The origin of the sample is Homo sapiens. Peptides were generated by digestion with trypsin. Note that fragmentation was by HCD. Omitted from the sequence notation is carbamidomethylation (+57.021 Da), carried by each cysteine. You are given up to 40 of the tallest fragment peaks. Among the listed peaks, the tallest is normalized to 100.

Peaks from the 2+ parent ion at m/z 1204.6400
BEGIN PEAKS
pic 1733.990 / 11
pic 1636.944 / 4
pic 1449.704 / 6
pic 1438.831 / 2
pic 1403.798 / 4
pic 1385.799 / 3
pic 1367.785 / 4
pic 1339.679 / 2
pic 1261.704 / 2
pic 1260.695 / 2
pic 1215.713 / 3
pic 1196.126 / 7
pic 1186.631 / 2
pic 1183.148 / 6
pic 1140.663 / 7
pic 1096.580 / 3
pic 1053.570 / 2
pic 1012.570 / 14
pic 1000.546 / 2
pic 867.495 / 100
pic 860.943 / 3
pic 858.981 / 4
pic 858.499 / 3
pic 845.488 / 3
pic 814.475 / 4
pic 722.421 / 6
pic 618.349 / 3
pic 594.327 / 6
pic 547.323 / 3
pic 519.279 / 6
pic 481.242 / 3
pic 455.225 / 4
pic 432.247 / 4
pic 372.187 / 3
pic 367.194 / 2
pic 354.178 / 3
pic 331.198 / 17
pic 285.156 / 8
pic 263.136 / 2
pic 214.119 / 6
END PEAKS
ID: [Carbamyl]-GIASTSDPPTANIKPTPVVSTPSK - near certain
Mass error: +2.5 ppm
Matched intensity: 80%
Bond coverage: 14 of 23
Protein: Nucleoprotein TPR (TPR, P12270)
Location: 1657-1680
Ions assigned: b2 (214.12) | b3 (285.16) | y3 (331.20) | b4-H2O (354.18) | b4 (372.19) | y4 (432.25) | b5-H2O (455.23) | PPTAN internal (481.24) | y5 (519.28) | PPTANI internal (594.33) | y6 (618.35) | y8 (814.48) | y17-H2O²⁺ (858.50) | y17-NH3²⁺ (858.98) | y17²⁺ (867.50) | y10 (1012.57) | y21-H2O²⁺ (1053.57) | y11 (1140.66) | precursor-NH3²⁺ (1196.13) | y13 (1367.79) | y14 (1438.83) | y16 (1636.94) | y17 (1733.99)